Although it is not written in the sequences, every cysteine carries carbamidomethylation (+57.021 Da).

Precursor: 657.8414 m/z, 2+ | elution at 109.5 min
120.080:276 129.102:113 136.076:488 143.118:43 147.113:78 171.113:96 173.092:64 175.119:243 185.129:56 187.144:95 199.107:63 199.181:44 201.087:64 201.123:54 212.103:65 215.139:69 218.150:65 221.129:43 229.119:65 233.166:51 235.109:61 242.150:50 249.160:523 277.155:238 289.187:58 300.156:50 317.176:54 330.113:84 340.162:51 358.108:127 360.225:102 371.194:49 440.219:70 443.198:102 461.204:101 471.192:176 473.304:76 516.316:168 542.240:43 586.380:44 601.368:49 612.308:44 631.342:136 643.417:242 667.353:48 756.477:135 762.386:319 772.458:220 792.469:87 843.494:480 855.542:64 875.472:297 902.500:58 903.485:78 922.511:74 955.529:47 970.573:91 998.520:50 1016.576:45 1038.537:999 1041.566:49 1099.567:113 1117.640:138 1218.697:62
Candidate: YIYLMDLLDR (firm)
Molecular formula: C61H95N13O17S
Share of listed intensity explained: 43%
Bonds covered: 6 of 9
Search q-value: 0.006
Observed mass: 1313.668 Da
Fragment annotation:
120.080 276 none
129.102 113 none
136.076 488 immonium Y
143.118 43 none
147.113 78 none
171.113 96 none
173.092 64 none
175.119 243 y1
185.129 56 none
187.144 95 none
199.107 63 none
199.181 44 none
201.087 64 none
201.123 54 internal DL-CO
212.103 65 none
215.139 69 none
218.150 65 none
221.129 43 none
229.119 65 internal DL
233.166 51 none
235.109 61 none
242.150 50 none
249.160 523 a2
277.155 238 b2
289.187 58 none
300.156 50 none
317.176 54 none
330.113 84 none
340.162 51 none
358.108 127 none
360.225 102 none
371.194 49 none
440.219 70 b3
443.198 102 none
461.204 101 none
471.192 176 none
473.304 76 none
516.316 168 y4
542.240 43 none
586.380 44 none
601.368 49 none
612.308 44 none
631.342 136 y5
643.417 242 none
667.353 48 none
756.477 135 none
762.386 319 y6
772.458 220 none
792.469 87 none
843.494 480 none
855.542 64 none
875.472 297 y7
902.500 58 none
903.485 78 none
922.511 74 none
955.529 47 none
970.573 91 none
998.520 50 none
1016.576 45 none
1038.537 999 y8
1041.566 49 none
1099.567 113 none
1117.640 138 none
1218.697 62 none

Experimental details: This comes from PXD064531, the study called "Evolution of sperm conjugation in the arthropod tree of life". Experimental condition: organism: Cuerna striata; material: spermatostyles (pooled from several males); extract: SDS-PAGE gel slice, in-gel tryptic digest; fraction: gel slice 3. The protein sample was treated with trypsin for digestion. The mass spectrometer used for acquisition was Orbitrap Fusion Lumos.